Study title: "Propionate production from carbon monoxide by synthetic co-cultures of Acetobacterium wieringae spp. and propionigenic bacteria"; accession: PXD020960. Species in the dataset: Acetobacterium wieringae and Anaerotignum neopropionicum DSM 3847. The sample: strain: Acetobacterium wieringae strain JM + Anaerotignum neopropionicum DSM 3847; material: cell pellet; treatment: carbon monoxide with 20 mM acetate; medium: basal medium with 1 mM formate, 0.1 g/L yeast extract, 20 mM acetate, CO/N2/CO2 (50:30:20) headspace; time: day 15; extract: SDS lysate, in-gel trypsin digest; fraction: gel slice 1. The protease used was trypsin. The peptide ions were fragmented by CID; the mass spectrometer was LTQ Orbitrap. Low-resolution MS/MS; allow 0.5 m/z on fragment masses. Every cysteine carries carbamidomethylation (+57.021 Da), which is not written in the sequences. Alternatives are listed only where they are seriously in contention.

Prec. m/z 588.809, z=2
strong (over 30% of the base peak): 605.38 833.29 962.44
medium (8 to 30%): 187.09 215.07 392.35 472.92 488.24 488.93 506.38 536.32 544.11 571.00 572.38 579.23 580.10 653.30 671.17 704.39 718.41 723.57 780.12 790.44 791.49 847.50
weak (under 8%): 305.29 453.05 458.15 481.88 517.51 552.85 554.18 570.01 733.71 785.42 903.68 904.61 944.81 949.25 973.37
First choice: TLEEVVNSTGK (0.99)
Modifications: none; Calculated mass: 1175.6034 Da; Protein's organism: Anaerotignum neopropionicum; Precursor neutral mass: 1175.603 Da; Order taken from the database: T1-L2, G10-K11
Peaks accounted for: 187.09 a2 or y2-NH3 | 215.07 b2 | 305.29 y3 | 392.35 y4 | 472.92 y9-H2O 2+ or b4 | 481.88 y9 2+ | 488.24 y5-H2O | 506.38 y5 | 554.18 b5-H2O | 572.38 b5 | 605.38 y6 | 653.30 b6-H2O | 671.17 b6 | 704.39 y7 | 785.42 b7 | 833.29 y8 | 962.44 y9 | 973.37 b9